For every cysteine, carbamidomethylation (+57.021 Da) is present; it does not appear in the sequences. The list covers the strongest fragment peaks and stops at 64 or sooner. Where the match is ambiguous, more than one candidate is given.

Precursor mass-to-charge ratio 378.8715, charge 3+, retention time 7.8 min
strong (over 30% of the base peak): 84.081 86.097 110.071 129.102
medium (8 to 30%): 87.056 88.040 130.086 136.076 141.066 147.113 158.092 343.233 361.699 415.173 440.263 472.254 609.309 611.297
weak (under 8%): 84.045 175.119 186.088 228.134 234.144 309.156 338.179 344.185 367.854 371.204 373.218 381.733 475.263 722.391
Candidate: NAGAVIHTHSK (prob. 0.99)
Elemental formula: C48H79N17O15; Monoisotopic mass: 1133.5942 Da; Precursor mass error: -1.3 ppm; Intensity explained: 73%; Bond coverage: 7 of 10; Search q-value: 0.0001; Protein match: Probable methylthioribulose-1-phosphate dehydratase (A0A7M6UC83); Location: 106-116; Organism: Nasonia vitripennis
Assignments: [(84.081, "imm K-17"), (86.097, "imm L/I"), (87.056, "a1"), (110.071, "imm H"), (129.102, "y1-18"), (130.086, "y1-17"), (147.113, "y1"), (158.092, "a2"), (186.088, "b2"), (228.134, "internal GAV"), (234.144, "y2"), (361.699, "y6^2+"), (371.204, "y3"), (472.254, "y4"), (475.263, "y9^2+"), (609.309, "y5"), (722.391, "y6")]

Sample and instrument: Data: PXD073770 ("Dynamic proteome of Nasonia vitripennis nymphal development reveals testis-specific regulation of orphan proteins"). The sample comes from Nasonia vitripennis. The protease used was trypsin. Recorded on Q Exactive HF.